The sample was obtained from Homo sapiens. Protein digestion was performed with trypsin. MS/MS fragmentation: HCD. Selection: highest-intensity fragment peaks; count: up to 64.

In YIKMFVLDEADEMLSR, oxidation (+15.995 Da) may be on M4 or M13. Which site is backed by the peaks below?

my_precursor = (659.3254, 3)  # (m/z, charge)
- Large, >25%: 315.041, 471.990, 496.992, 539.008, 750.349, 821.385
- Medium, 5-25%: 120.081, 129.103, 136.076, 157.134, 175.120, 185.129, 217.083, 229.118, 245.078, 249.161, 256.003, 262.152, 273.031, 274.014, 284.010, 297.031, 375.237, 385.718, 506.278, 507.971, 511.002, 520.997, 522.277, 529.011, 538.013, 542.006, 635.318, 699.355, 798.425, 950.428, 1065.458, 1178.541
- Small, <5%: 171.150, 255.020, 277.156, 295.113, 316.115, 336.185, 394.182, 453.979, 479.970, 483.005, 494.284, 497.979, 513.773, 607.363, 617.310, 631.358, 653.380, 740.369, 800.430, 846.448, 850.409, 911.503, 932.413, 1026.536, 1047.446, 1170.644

The answer is M4, corresponding to YIKM(ox)FVLDEADEMLSR. y5 at 635.318, y6 at 750.349 and y7 at 821.385 can be matched with the modification on M4, but not with it on M13.

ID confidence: 99%
What each peak is: 120.081 (imm F), 136.076 (imm Y), 175.120 (y1), 217.083 (int(DE-CO)), 229.118 (int(LD)), 245.078 (int(DE)), 249.161 (a2), 262.152 (y2), 277.156 (b2), 295.113 (int(M(ox)F)), 316.115 (int(DEA)), 375.237 (y3), 394.182 (int(M(ox)FV)), 506.278 (y4), 513.773 (b8²⁺), 522.277 (int(KM(ox)FV)), 617.310 (y5-H2O), 635.318 (y5), 699.355 (b5), 750.349 (y6), 798.425 (b6), 821.385 (y7), 850.409 (y14²⁺), 911.503 (b7), 932.413 (y8-H2O), 950.428 (y8), 1026.536 (b8), 1047.446 (y9-H2O), 1065.458 (y9), 1178.541 (y10)